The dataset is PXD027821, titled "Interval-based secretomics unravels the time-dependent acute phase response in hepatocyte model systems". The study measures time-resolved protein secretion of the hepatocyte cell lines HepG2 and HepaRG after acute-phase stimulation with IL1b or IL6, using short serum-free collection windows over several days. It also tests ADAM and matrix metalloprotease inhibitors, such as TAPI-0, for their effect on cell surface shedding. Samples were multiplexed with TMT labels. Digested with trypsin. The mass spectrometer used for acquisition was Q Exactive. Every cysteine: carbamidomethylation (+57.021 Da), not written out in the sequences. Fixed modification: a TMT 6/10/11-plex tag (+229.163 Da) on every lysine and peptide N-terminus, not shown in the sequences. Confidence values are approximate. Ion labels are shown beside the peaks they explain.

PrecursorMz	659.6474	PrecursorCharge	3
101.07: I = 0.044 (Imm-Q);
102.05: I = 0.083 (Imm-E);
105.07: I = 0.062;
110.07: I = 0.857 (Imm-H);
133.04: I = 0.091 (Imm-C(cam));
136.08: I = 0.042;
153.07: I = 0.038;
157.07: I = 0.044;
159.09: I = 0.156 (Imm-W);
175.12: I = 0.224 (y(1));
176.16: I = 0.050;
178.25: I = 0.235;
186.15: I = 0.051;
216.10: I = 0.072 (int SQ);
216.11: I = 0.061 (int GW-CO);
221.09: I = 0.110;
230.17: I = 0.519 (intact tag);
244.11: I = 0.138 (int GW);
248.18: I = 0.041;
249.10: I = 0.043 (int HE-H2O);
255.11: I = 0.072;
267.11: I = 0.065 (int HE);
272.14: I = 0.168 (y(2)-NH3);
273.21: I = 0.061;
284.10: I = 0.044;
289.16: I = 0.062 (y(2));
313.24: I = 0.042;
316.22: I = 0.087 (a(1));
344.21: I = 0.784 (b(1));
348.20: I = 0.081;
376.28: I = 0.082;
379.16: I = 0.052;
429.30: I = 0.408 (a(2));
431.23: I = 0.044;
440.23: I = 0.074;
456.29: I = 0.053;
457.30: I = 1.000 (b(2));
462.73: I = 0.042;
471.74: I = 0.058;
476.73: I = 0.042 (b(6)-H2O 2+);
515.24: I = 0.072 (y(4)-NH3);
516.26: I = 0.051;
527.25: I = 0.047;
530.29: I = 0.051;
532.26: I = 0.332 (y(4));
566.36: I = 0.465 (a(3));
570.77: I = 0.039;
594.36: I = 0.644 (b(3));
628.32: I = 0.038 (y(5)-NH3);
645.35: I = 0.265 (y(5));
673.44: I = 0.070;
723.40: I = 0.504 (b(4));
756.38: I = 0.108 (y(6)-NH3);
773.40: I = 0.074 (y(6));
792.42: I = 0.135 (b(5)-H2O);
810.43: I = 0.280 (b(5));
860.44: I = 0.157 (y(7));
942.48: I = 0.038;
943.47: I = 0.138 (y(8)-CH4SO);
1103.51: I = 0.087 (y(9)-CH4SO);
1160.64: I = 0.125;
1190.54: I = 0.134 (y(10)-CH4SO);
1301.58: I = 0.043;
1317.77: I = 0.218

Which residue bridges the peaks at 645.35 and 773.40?
Taking the difference yields 128.05, in agreement with glutamine (Q), residue mass 128.06.

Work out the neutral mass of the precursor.
1975.920 Da; that is (m/z − 1.00728) times 3.

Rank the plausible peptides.
NIHESCM(ox)SQIGWNR
ID confidence: 99%